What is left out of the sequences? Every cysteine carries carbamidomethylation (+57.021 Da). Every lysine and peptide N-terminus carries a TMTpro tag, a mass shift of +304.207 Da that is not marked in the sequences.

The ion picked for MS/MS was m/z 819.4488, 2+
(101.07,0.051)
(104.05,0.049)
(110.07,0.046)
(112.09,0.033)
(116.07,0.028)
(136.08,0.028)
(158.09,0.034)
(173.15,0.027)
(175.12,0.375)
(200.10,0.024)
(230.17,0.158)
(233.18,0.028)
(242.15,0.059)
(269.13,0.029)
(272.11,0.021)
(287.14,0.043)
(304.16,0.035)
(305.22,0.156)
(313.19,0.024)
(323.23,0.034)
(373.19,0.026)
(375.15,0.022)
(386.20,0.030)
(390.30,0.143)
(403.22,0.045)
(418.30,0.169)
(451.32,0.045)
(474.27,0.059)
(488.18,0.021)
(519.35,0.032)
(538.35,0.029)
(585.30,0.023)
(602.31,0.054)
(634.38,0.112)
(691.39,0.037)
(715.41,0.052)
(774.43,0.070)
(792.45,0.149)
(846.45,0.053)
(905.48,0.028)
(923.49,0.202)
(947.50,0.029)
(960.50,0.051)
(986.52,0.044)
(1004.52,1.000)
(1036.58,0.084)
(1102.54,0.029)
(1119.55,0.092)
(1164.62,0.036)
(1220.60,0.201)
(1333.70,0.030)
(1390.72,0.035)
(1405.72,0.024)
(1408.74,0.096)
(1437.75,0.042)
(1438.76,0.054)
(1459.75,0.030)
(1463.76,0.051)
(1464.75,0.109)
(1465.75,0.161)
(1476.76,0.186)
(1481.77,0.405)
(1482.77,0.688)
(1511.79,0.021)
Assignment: ITDGTMLQAVER (prob. 0.99)
Backbone bonds with an ion: 10 of 11 | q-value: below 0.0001 | Protein match: Coatomer subunit gamma-2 (Copg2, Q9QXK3) | Neutral mass: 1636.883 Da | Stretches of unproven order: A9-V10
Ions assigned: 1004.52 is y9, 175.12 is y1, 923.49 is b6, 1220.60 is y11, 418.30 is b1, 305.22 is intact tag, 792.45 is b5, 390.30 is a1, 634.38 is b3, 1119.55 is y10, 1036.58 is b7, 774.43 is b5-H2O, 242.15 is internal LQ, 474.27 is y4, 846.45 is y7, 715.41 is y6, 1463.76 is b11, 101.07 is imm. Q, 104.05 is imm. M, 986.52 is y9-H2O, 287.14 is y2-NH3, 691.39 is b4, 1164.62 is b8, 304.16 is y2, 158.09 is y1-NH3, 112.09 is imm. R-NH3, 519.35 is b2, 386.20 is y3-NH3, 947.50 is y8, 905.48 is b6-H2O, 373.19 is internal MLQ, 200.10 is internal QA, 313.19 is internal LQA, 585.30 is y5-NH3, 375.15 is internal TDGT

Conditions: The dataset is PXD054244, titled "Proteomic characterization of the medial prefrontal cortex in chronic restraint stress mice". Species: Mus musculus. The sample: material: medial prefrontal cortex. Peptides were produced with trypsin as the protease. Acquired on Orbitrap Fusion Lumos.